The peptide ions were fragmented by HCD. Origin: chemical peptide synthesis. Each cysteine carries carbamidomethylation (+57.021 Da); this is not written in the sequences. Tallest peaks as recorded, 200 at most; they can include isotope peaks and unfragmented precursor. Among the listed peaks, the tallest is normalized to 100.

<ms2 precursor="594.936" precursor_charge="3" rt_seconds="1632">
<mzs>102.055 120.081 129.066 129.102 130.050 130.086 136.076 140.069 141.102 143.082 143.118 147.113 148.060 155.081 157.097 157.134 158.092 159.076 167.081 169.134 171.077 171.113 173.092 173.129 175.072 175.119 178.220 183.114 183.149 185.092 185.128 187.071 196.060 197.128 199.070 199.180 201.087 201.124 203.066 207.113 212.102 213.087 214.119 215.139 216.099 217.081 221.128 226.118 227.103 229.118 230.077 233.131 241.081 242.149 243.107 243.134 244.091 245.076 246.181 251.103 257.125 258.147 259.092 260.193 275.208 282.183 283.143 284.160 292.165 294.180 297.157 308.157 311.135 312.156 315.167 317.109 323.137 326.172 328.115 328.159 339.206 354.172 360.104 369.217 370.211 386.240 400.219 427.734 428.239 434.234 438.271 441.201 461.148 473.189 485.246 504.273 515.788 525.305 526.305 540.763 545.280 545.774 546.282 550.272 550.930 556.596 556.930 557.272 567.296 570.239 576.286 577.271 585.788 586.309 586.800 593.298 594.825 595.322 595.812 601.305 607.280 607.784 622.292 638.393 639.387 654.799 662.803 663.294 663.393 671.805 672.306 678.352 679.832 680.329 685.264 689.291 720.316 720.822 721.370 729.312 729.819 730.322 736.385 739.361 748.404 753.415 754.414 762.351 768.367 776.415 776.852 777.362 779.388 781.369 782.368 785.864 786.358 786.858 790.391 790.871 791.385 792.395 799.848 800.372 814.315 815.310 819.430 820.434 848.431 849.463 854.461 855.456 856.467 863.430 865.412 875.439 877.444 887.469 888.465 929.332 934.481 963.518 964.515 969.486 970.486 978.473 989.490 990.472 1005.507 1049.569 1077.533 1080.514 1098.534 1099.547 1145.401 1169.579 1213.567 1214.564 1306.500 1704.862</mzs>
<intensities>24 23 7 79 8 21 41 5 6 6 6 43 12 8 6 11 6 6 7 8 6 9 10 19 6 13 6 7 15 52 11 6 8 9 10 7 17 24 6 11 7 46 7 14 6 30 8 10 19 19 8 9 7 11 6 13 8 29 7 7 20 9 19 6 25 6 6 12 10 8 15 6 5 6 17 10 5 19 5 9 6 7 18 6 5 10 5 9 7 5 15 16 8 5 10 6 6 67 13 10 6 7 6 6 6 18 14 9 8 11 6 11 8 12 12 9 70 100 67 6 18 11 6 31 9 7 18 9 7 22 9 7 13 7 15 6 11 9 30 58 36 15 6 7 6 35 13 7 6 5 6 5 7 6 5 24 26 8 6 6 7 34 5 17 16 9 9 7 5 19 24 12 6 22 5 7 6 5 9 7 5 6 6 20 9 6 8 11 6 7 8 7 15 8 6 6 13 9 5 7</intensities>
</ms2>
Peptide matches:
1) DPLDEDEDTDISYKK | 0.98
Calculated mass: 1781.7843 Da; Intensity explained: 46%
Assigned peaks: 129.102 -> y1-H2O; 525.305 -> y4; 729.312 -> y12++; 185.092 -> a2; 213.087 -> b2; 147.113 -> y1; 136.076 -> imm Y; 729.819 -> y12++ 13C; 753.415 -> y6; 638.393 -> y5; 217.081 -> internal DT; 245.076 -> internal DE; 275.208 -> y2; 102.055 -> imm E; 854.461 -> y7; 785.864 -> y13++; 201.124 -> internal IS; 671.805 -> y11++; 130.086 -> y1-NH3; 969.486 -> y8; 326.172 -> b3; 229.118 -> internal LD; 173.129 -> internal IS-CO; 360.104 -> internal DED; 556.596 -> y14+++; 662.803 -> y11-H2O++; 607.280 -> y10++; 441.201 -> b4; 814.315 -> b7; 438.271 -> y3; 1098.534 -> y9; 685.264 -> b6; 730.322 -> y12++ 13C2; 556.930 -> y14+++ 13C; 526.305 -> y4 13C; 754.414 -> y6 13C; 1213.567 -> y10; 607.784 -> y10++ 13C; 570.239 -> b5; 720.316 -> y12-H2O++; 485.246 -> y8++; 540.763 -> y9-H2O++; 199.070 -> internal DT-H2O; 292.165 -> internal YK; 970.486 -> y8 13C; 720.822 -> y12-H2O++ 13C; 427.734 -> y7++; 1214.564 -> y10 13C; 672.306 -> y11++ 13C; 663.294 -> y11-NH3++; 461.148 -> internal DEDT; 1099.547 -> y9 13C; 428.239 -> y7++ 13C; 929.332 -> b8; 183.114 -> internal IS-H2O; 1080.514 -> y9-H2O; 251.103 -> internal SY; 1145.401 -> b10; 736.385 -> y6-NH3; 776.852 -> y13-H2O++; 308.157 -> b3-H2O; 473.189 -> internal LDED